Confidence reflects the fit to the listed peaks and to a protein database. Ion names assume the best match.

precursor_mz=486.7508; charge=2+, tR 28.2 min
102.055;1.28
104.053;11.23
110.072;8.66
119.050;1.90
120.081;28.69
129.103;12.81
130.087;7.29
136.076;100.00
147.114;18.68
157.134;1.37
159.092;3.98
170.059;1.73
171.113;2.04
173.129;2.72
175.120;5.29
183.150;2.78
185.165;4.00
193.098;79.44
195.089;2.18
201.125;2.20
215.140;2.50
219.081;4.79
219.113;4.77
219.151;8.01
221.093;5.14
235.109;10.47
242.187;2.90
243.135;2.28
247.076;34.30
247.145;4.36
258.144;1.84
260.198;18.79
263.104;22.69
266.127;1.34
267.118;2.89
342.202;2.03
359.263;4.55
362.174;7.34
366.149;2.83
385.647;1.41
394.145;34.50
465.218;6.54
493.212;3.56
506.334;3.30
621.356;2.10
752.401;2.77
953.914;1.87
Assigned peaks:
imm. M 104.053
imm. F 120.081
y1-18 129.103
y1-17 130.087
imm. Y 136.076
y1 147.114
a2 193.098
MD-28 internal 219.081
FV-28 internal 219.151
b2 221.093
DF-28 internal 235.109
y2-18 242.187
MD internal 247.076
FV internal 247.145
y2 260.198
DF internal 263.104
y3 359.263
DFV internal 362.174
MDF internal 394.145
MDFV internal 493.212
y4 506.334
y5 621.356
y6 752.401
Best match: GYMDFVIK
Certainty: 99%
Mods: none
Calculated mass: 971.4786 Da
Bonds covered: 6 of 7
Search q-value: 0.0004
Observed mass: 971.487 Da
Order not fixed by the main ion series: G1-Y2

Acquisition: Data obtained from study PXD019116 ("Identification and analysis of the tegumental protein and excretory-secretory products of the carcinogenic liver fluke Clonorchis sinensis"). The study covers Rattus norvegicus and Clonorchis sinensis. The sample: time: adult stage. The protein sample was treated with trypsin for digestion. Analysis was carried out on LTQ Orbitrap Elite.